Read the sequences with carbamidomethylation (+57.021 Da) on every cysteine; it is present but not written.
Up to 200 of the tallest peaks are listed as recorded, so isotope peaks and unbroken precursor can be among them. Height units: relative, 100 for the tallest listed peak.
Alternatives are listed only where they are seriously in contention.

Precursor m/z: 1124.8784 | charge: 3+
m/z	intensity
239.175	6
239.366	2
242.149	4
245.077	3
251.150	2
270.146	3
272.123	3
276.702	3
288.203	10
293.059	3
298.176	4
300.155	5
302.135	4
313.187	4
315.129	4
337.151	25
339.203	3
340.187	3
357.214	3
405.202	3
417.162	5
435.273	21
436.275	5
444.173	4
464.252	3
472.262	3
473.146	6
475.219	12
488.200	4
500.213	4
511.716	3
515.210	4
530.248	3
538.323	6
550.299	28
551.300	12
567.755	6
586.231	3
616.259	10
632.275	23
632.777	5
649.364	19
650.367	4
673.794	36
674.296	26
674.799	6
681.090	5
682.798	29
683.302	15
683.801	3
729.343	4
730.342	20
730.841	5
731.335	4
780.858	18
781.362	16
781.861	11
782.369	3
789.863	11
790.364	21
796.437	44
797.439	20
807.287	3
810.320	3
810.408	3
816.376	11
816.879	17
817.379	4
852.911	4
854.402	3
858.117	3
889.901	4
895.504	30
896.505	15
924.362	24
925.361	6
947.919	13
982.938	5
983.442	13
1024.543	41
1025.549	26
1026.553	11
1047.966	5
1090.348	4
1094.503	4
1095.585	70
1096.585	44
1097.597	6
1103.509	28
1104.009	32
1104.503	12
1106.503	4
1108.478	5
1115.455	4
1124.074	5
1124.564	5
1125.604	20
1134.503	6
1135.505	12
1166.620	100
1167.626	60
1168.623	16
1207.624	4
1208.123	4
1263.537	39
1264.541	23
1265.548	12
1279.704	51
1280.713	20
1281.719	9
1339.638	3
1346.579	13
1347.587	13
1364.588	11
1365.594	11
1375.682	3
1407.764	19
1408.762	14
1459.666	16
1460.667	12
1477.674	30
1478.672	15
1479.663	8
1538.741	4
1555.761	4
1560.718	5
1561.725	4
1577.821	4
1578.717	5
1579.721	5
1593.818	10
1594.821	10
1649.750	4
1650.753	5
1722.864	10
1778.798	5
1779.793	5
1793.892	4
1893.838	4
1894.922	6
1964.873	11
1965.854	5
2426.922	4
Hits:
1. [Formyl]-CGNGGISHNPLETITAEDAQLAAEVFVDFLR, probability 60%
2. CGNGGIS[Formyl]HNPLETITAEDAQLAAEVFVDFLR, probability 10%
3. other, probability 30%
Same sequence; the site is what is uncertain.
Neutral mass: 3371.613 Da
Ions assigned (first sequence):
int(QL) 242.15
int(ED) 245.08
int(AAE) 272.12
y2 288.20
int(AEV) 300.16
int(TAE) 302.14
int(AQL) 313.19
int(DAQ) 315.13
int(PLE) 340.19
int(TAED) 417.16
y3 435.27
y3 isotope 436.28
int(EDAQ) 444.17
b10 2+ 511.72
y4 550.30
y4 isotope 551.30
y5 649.36
y5 isotope 650.37
b15 2+ 790.36
y6 796.44
y6 isotope 797.44
b16-H2O 2+ 816.88
b16-H2O 2+ isotope 817.38
y7 895.50
y7 isotope 896.51
b18 2+ 947.92
b19 2+ 983.44
y8 1024.54
y8 isotope 1025.55
y8 2nd isotope 1026.55
y9 1095.59
y9 isotope 1096.59
y9 2nd isotope 1097.60
b11 1135.51
y10 1166.62
y10 isotope 1167.63
y10 2nd isotope 1168.62
y11 1279.70
y11 isotope 1280.71
y11 2nd isotope 1281.72
y12 1407.76
y12 isotope 1408.76
y29-NH3 2+ 1555.76
b15 1579.72
y14 1593.82
y14 isotope 1594.82
b16 1650.75
y15 1722.86
y16 1793.89

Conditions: Species: Cupriavidus necator H16. Sample conditions: strain: H16 (DSM 428); genome: GCA_000009285.2; material: whole cells; setting: chemostat steady state; medium: minimal medium, ammonium limitation (fructose carbon source); dilution rate: 0.20 per hour. Enzymatic digestion was performed using trypsin. The mass spectrometer used was Q Exactive HF, with HCD as the fragmentation method.